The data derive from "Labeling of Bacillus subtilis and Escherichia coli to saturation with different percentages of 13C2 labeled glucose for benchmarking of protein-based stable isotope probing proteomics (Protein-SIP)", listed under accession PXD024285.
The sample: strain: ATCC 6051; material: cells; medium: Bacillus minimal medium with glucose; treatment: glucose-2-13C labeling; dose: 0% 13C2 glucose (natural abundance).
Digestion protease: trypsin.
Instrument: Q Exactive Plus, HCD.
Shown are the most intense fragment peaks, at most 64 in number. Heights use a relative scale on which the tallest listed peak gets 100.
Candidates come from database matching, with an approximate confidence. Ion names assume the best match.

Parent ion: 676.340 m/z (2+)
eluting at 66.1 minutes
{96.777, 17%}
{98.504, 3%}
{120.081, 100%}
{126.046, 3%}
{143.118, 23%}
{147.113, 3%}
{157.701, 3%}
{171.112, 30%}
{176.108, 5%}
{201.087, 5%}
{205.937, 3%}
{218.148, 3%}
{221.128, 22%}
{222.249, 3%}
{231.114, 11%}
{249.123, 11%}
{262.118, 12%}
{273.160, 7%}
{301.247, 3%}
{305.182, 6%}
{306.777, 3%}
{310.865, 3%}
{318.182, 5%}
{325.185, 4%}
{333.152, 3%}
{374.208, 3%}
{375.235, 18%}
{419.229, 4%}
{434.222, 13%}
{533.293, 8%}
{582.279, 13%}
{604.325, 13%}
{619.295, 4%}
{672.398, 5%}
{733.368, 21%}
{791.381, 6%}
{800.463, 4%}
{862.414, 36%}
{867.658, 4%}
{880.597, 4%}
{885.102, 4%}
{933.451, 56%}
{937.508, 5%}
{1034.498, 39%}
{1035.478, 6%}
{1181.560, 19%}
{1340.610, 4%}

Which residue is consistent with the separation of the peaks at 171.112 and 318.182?
Observed difference: 147.070. Matching residue: phenylalanine (F). Residue mass: 147.068.

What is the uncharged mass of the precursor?
M = (m/z − 1.00728) × 2 = 1350.665 Da.

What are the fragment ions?
m/z 147.113: y1
m/z 218.148: y2
m/z 305.182: y3
m/z 434.222: y4
m/z 533.293: y5
m/z 604.325: y6
m/z 733.368: y7
m/z 862.414: y8
m/z 933.451: y9
m/z 1034.498: y10
m/z 1181.560: y11
m/z 171.112: b2
m/z 318.182: b3
m/z 419.229: b4
m/z 582.279: y11-H2O 2+
m/z 143.118: a2
m/z 201.087: internal-AE
m/z 221.128: internal-FT-CO
m/z 231.114: internal-FT-H2O
m/z 249.123: internal-FT
m/z 120.081: immonium F

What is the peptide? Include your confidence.
VAFTAEEAVESAK
Confidence: secure, 99%

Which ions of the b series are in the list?
b2, b3 and b4.

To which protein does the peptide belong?
Succinate--CoA ligase [ADP-forming] subunit beta (sucC, P80886, Bacillus subtilis), residues 24 to 36.

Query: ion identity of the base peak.
The peak at m/z 120.081 is the ion immonium F, which here means the immonium ion of phenylalanine.

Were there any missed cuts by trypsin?
None were missed.